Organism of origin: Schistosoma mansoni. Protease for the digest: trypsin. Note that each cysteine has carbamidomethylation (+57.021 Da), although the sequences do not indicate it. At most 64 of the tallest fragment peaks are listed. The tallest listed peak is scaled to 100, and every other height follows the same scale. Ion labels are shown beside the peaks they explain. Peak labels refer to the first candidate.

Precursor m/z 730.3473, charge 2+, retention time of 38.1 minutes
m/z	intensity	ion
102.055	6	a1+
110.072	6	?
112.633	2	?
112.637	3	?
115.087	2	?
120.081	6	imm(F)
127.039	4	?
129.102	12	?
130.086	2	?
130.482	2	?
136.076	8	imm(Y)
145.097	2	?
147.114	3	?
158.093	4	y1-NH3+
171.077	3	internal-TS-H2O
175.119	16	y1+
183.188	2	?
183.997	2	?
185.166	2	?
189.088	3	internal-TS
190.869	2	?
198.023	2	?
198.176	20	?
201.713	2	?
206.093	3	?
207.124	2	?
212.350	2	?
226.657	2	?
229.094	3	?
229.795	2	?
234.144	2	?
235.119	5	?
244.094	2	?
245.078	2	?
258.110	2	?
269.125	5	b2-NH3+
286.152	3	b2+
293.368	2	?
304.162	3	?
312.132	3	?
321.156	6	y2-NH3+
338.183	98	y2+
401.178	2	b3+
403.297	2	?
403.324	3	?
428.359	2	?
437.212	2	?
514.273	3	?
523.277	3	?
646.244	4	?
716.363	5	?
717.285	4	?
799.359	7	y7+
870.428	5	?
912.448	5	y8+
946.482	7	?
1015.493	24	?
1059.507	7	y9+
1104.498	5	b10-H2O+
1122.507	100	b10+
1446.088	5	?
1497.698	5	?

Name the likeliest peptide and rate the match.
ERDFLTSTGDYR [99%]

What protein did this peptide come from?
dolichyl-diphosphooligosaccharide--protein glycotransferase (G4LZ93), residues 656 to 667.